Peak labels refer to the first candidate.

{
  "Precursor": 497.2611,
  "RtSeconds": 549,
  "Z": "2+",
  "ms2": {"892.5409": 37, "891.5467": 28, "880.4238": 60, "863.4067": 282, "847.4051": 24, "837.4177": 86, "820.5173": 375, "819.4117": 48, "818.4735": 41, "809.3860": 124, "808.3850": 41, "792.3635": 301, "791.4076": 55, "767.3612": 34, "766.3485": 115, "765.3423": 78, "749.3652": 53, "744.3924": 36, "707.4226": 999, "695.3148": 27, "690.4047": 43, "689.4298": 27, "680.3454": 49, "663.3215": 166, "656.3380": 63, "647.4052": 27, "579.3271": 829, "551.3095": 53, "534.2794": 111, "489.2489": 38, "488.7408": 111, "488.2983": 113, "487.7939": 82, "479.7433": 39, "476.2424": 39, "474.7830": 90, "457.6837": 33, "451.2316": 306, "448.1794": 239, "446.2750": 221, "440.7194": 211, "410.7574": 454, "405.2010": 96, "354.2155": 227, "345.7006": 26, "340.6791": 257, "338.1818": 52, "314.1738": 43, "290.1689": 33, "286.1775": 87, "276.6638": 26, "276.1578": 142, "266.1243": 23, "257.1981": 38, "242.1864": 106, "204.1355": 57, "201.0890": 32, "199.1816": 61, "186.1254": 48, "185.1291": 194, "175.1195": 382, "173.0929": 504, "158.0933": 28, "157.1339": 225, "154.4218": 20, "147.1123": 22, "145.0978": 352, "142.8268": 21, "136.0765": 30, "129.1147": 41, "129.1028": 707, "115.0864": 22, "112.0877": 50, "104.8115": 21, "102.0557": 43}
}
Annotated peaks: [(175.12, "y1+"), (792.36, "y6-NH3+"), (863.41, "y7-NH3+"), (340.68, "y5++"), (157.13, "a2+"), (440.72, "y7++"), (185.13, "b2+"), (663.32, "y5-NH3+"), (276.16, "y4++"), (809.39, "y6+"), (534.28, "y4-NH3+"), (488.74, "precursor-NH3++"), (405.20, "y6++"), (286.18, "a3+"), (656.34, "b6+"), (880.42, "y7+"), (791.41, "a7+"), (551.31, "y4+"), (338.18, "y2+"), (112.09, "imm R-NH3"), (680.35, "y5+"), (819.41, "b7+"), (102.06, "imm E"), (314.17, "b3+"), (129.11, "imm R"), (136.08, "imm Y"), (158.09, "y1-NH3+")]
Sequence: LAEEGRYR (confidence 0.99)
Elemental formula: C42H68N14O14; Monoisotopic mass: 992.5039 Da; Mass error: +3.7 ppm; Cleavages seen: 6 of 7; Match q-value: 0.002; Order not fixed by the main ion series: G5-R6
Likely interfering peptide: TAIKKFER, 2+, precursor 496.80. Ions: b2+ 173.09, y3+ 451.23, y4+ 579.33, y5+ 707.42, y7+ 891.55

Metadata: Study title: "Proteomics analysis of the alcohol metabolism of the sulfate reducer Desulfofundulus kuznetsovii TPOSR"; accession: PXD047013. Species sampled: Desulfofundulus sp. TPOSR. Recorded for this sample: strain: TPOSR (DSM 110707); genome: GCF_011393055.1; material: cells; treatment: lactate (20 mM) as electron donor; time: mid-exponential phase. Peptides were generated by digestion with trypsin. Which instrument and fragmentation? Orbitrap Exploris 480 and HCD.